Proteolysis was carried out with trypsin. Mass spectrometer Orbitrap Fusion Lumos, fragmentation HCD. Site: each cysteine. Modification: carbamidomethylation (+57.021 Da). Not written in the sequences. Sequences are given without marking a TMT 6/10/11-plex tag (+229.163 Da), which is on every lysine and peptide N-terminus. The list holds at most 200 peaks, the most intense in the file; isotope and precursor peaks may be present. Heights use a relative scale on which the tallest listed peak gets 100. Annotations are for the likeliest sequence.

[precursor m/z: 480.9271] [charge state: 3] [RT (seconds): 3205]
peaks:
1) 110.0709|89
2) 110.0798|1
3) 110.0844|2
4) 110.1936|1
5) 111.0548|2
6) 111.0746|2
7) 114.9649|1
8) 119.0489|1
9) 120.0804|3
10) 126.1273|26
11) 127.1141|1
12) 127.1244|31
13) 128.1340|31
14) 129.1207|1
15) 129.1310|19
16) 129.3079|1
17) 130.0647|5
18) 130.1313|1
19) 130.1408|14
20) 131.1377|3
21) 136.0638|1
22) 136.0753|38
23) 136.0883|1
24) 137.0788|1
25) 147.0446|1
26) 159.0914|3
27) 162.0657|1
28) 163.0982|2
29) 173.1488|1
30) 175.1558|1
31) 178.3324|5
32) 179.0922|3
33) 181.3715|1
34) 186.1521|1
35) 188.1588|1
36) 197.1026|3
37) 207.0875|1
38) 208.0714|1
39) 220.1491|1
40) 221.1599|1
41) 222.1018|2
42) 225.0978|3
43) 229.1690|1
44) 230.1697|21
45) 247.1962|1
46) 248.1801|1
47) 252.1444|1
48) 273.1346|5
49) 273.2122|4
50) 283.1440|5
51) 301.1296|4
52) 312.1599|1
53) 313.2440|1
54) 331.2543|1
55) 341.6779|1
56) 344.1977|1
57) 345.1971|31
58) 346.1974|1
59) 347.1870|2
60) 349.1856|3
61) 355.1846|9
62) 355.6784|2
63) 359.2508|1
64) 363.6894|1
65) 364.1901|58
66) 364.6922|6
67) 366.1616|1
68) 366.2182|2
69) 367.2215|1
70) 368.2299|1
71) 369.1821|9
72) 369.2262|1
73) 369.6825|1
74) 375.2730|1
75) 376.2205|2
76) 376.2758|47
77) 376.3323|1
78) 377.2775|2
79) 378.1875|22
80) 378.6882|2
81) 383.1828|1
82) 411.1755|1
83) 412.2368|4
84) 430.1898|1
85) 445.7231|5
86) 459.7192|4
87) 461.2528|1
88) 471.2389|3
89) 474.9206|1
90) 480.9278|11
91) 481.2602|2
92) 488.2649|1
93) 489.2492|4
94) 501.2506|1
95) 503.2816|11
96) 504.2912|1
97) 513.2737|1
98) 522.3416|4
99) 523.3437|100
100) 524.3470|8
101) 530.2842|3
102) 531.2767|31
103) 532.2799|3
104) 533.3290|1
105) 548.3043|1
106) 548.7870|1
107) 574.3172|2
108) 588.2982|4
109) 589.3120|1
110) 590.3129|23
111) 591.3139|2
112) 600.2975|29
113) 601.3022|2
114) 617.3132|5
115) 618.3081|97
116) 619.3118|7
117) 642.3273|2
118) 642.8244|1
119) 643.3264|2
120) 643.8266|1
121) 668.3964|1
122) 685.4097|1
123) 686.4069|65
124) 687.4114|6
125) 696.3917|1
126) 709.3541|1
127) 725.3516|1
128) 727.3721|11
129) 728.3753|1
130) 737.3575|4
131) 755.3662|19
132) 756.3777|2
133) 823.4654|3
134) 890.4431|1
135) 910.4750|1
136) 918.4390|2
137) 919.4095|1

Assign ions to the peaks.
y1 +K 376.2758, y2 +F 523.3437, y3 +Y 686.4069, y4 +H 823.4654, y4 2+ 412.2368, y6 2+ +WS 548.7870, b1 +D 345.1971, b2 +W 531.2767, b3 +S 618.3081, b4 +H 755.3662, b4 2+ 378.1875, b5 +Y 918.4390, b5 2+ 459.7192, y1-NH3 359.2508, y3-H2O 668.3964, b3-H2O 600.2975, b4-H2O 737.3575, b4-H2O 2+ 369.1821, a2 503.2816, a3 590.3129, a4 727.3721, precursor-H2O 3+ 474.9206, precursor 3+ 480.9278, int SH-CO 197.1026, int SH-H2O 207.0875, int SH 225.0978, int HY-CO 273.1346, int HY 301.1296, int WSH 411.1755, H immonium 110.0709, F immonium 120.0804, Y immonium 136.0753, W immonium 159.0914, cleaved tag 230.1697, tag reporter 126.1273, tag reporter 127.1244, tag reporter 128.1340, tag reporter 129.1310, tag reporter 130.1313, tag reporter 130.1408, tag reporter 131.1377, Y immonium M+1 137.0788, b1 M+1 346.1974, b4-H2O 2+ M+1 369.6825, y1 M+1 377.2775, b4 2+ M+1 378.6882, precursor 3+ M+1 481.2602, y2 M+1 524.3470, b2 M+1 532.2799, a3 M+1 591.3139, b3-H2O M+1 601.3022, b3 M+1 619.3118, y3 M+1 687.4114, a4 M+1 728.3753

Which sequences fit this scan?
1. DWSHYFK, probability 99%

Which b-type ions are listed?
b1, b2, b3, b4 and b5.

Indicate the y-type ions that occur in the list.
y1, y2, y3, y4 and y6.